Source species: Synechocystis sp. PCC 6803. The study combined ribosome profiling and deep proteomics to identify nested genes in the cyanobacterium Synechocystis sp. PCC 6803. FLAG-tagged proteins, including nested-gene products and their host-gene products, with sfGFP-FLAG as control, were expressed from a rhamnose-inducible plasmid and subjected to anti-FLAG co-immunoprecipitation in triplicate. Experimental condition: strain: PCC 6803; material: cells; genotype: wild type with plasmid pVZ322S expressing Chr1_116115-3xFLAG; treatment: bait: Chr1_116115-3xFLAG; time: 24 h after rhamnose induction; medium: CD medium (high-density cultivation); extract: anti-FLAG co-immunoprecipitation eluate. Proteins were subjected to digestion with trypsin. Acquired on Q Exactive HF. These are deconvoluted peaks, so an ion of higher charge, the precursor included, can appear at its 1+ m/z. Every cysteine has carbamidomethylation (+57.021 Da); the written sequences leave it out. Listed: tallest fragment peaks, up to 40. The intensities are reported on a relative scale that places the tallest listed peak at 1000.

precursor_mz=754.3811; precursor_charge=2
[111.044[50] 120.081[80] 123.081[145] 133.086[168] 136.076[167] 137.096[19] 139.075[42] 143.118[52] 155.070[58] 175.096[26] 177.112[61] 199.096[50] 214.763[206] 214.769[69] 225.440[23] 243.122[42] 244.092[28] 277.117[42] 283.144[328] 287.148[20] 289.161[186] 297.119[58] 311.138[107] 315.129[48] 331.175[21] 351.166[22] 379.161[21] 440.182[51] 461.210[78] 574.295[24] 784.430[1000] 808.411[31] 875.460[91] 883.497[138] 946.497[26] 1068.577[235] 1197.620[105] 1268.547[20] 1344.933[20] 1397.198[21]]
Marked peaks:
immonium F 120.08
immonium Y 136.08
internal-FE 277.12
a2 283.14
y3 289.16
internal-EGQ-H2O 297.12
b2 311.14
internal-EGQ 315.13
b3 440.18
y5 461.21
y6 574.30
y8 784.43
y9 883.50
y11 1068.58
y12 1197.62
Sequence: YFEGQVPLIGDGGR [0.99]
Chemical formula: C68H102N18O21
Precursor mass error: +0.6 ppm
Share of listed intensity explained: 66%
Bond coverage: 7 of 13
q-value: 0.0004
Protein match: L-threonylcarbamoyladenylate synthase (slr0006, Q55667)
Species: Synechocystis sp.
Order not fixed by the main ion series: Y1-F2, G4-Q5, P7-L8, G10-D11, G12-R14